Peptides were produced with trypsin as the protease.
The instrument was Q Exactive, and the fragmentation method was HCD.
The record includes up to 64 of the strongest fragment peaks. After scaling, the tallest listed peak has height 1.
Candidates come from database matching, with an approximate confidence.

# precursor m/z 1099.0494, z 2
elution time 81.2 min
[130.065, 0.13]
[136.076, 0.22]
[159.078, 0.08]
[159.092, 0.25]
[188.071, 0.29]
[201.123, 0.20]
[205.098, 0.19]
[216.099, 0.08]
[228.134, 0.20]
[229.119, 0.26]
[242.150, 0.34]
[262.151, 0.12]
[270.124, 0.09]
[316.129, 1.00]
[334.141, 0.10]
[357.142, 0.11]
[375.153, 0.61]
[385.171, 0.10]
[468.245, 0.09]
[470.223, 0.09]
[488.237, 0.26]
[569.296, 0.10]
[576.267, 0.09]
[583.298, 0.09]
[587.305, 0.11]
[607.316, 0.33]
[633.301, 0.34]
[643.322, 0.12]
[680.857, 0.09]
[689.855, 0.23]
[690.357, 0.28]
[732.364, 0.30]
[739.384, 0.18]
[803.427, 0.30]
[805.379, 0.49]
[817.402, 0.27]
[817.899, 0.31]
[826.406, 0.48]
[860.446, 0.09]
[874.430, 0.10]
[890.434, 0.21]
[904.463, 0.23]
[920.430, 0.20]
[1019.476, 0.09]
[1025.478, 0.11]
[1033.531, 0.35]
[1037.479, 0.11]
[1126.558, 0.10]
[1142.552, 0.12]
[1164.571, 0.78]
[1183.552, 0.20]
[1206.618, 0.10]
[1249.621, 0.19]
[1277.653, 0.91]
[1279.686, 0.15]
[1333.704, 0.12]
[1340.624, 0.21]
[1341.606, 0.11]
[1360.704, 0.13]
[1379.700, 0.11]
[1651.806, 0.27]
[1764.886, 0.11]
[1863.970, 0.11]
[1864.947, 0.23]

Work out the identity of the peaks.
159.078 internal TG, 159.092 imm. W, 201.123 internal VT, 205.098 y1, 228.134 internal QV, 229.119 internal VE, 242.150 b2, 316.129 y2-H2O, 334.141 y2, 375.153 internal TGTD, 607.316 b5, 680.857 b12-H2O++, 689.855 b12++, 690.357 b12++ isotope, 803.427 b7, 817.402 b15-H2O++, 817.899 b15-NH3++, 826.406 b15++, 874.430 b16-NH3++, 920.430 y8, 1033.531 b9, 1164.571 b10, 1277.653 b11, 1360.704 b12-H2O, 1651.806 b15, 1764.886 b16, 1863.970 b17

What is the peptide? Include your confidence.
LQVEHPVTEMITGTDLVEW
Match confidence: 0.99
Also possible: none close

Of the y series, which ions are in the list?
y1, y2 and y8.